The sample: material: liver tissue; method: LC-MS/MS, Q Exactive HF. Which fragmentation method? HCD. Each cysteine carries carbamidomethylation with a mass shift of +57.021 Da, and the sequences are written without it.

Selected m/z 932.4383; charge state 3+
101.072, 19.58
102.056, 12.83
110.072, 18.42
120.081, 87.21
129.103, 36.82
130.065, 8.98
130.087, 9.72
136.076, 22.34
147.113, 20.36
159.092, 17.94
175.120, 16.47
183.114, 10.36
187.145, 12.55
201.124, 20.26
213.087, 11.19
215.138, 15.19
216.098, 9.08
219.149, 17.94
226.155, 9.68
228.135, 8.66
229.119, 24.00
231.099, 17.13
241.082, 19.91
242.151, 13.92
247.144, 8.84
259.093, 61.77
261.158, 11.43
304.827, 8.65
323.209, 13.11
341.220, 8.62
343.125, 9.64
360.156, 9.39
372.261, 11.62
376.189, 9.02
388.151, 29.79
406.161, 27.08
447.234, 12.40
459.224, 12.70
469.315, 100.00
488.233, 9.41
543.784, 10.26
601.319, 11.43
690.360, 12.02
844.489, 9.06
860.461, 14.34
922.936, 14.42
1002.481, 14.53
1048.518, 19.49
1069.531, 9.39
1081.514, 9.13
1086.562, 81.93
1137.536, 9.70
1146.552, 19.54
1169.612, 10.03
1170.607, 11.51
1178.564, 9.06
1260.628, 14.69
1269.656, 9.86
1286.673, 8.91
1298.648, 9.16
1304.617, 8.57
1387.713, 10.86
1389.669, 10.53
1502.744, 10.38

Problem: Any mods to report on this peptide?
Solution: No modifications to list.

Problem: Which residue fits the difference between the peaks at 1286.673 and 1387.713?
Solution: The residue matching the gap of 101.040 is threonine (T), residue mass 101.048.

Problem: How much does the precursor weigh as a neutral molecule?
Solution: (m/z − 1.00728) × 3 = 2794.293 Da.

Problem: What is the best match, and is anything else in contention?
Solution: EEFVEGTGSLDEDTSLPEGLKDWNK (99%)

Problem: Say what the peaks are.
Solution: [(120.081, "imm(F)"), (1086.562, "y9"), (259.093, "b2"), (129.103, "y1-H2O"), (388.151, "b3-H2O"), (406.161, "b3"), (229.119, "internal-VE"), (147.113, "y1"), (201.124, "internal-SL"), (241.082, "b2-H2O"), (159.092, "imm(W)"), (219.149, "internal-FV-CO"), (231.099, "a2"), (1002.481, "y18²⁺"), (860.461, "y7"), (102.056, "a1"), (447.234, "y3"), (690.360, "y5"), (261.158, "y2"), (1387.713, "y12"), (1502.744, "y13"), (183.114, "internal-SL-H2O"), (543.784, "y9²⁺"), (1269.656, "y11-NH3"), (130.087, "y1-NH3"), (1137.536, "y21-NH3²⁺"), (1069.531, "y9-NH3"), (1081.514, "y20²⁺"), (216.098, "internal-GTG"), (376.189, "internal-EFV"), (1286.673, "y11"), (247.144, "internal-FV")]

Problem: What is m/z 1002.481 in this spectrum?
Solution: The signal at m/z 1002.481 corresponds to y18²⁺, namely the last 18 residues (GSLDEDTSLPEGLKDWNK), charge 2+.

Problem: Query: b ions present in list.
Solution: b2 and b3.

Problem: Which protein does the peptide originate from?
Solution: Mitochondrial inner membrane m-AAA protease component AFG3L2 (AFG3L2, Q9Y4W6), residues 757 to 781.